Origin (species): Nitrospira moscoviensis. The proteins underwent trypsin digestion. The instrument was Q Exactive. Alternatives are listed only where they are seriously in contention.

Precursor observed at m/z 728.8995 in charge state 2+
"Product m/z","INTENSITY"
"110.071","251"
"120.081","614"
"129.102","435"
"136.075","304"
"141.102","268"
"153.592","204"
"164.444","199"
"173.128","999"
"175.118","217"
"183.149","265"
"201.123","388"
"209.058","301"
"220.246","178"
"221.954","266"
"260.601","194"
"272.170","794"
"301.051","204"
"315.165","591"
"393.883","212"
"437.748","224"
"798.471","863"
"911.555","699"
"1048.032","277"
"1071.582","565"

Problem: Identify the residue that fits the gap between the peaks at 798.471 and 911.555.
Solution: Between the peaks lies a gap of 113.084, matching leucine or isoleucine (L/I), for which the residue mass is 113.084.

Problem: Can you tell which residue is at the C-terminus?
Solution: Arginine, written R.

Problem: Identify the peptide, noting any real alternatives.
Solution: SINAC(cam)LAASALIPR (0.99)

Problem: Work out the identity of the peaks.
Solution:
mz,ion
173.128,a2
798.471,y8
272.170,y2
911.555,y9
315.165,b3
1071.582,y10
201.123,b2
175.118,y1

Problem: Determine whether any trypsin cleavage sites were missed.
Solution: No site was missed.

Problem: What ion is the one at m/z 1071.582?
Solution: The ion at m/z 1071.582 is y10, corresponding to the last 10 residues (CLAASALIPR), charge 1+.